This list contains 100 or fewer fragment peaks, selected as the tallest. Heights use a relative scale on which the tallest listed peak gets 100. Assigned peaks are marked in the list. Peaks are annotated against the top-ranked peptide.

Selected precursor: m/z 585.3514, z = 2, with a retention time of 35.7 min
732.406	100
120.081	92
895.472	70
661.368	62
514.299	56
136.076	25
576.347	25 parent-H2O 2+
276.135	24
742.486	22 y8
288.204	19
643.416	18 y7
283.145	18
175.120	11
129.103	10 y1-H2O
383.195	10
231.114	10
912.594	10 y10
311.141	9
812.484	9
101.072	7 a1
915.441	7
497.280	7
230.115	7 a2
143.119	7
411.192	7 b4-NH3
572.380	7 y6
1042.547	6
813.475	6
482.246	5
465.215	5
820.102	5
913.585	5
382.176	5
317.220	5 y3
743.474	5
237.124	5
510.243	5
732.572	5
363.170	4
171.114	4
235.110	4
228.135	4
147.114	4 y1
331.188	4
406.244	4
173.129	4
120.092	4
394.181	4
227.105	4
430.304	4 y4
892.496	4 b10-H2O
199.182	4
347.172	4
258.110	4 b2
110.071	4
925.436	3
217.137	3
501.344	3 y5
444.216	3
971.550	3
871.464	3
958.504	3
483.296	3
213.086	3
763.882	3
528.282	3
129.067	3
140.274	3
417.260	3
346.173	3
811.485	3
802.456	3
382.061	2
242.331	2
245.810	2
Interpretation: QEGIVAAALGLK - 99%
Molecular formula: C52H92N14O16
Calculated mass: 1168.6816 Da
Bond coverage: 8 of 11
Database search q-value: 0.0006
Precursor neutral mass: 1168.688 Da
Order not shown by the fragments: Q1-E2, G3-I4, G10-L11
Another precursor seems to contribute: GAFYAFPEIR (2+, m/z 585.80): b2 129.067, y1 175.120, b3 276.135, y2 288.204, y4 514.299, y5 661.368, y6 732.406, y7 895.472, y8 1042.547

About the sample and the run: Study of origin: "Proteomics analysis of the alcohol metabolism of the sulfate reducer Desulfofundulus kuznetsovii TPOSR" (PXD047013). Sample organism: Desulfofundulus sp. TPOSR. Sample conditions: strain: TPOSR (DSM 110707); genome: GCF_011393055.1; material: cells; treatment: lactate (20 mM) as electron donor; time: mid-exponential phase. Enzyme used for proteolysis: trypsin. Run on Orbitrap Exploris 480, fragmented with HCD.